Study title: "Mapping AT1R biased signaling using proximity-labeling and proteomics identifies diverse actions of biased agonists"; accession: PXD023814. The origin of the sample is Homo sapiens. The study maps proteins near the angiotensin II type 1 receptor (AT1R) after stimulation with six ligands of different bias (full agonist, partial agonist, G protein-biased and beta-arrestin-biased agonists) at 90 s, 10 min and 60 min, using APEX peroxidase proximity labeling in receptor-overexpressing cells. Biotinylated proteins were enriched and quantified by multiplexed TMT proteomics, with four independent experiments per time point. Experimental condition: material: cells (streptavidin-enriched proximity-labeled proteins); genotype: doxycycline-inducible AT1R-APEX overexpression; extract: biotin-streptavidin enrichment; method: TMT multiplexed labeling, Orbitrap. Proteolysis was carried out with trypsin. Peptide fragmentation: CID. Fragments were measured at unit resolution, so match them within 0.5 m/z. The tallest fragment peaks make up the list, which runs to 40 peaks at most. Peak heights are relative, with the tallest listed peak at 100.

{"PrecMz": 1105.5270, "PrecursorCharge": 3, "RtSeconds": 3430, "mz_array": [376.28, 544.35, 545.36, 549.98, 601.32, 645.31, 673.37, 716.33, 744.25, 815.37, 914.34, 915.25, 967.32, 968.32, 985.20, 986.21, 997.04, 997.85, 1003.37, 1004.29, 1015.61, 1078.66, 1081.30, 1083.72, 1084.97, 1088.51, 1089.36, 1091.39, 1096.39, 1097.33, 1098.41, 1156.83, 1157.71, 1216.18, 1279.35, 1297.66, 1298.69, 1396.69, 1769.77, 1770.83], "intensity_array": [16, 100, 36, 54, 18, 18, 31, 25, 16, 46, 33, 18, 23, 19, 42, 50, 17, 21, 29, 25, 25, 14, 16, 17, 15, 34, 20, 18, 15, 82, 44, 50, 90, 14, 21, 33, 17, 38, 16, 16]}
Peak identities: 376.28 y1 | 544.35 y3 | 673.37 y4 | 744.25 y5 | 549.98 y8^2 | 1156.83 y19^2 | 1003.37 b10 | 1157.71 b22^2 | 545.36 y3 M+1
First choice: TEVEETAGSVPAEELVEMDAEPQEAEPAK(+229.16) (prob. 90%)
Formula: C137[13C]4H225N32[15N]O56S; Intensity explained: 34%; Cleavages seen: 7 of 28; Source protein: A-kinase anchor protein 12 (AKAP12, Q02952); Position in protein: 433-461; Measured neutral mass: 3313.559 Da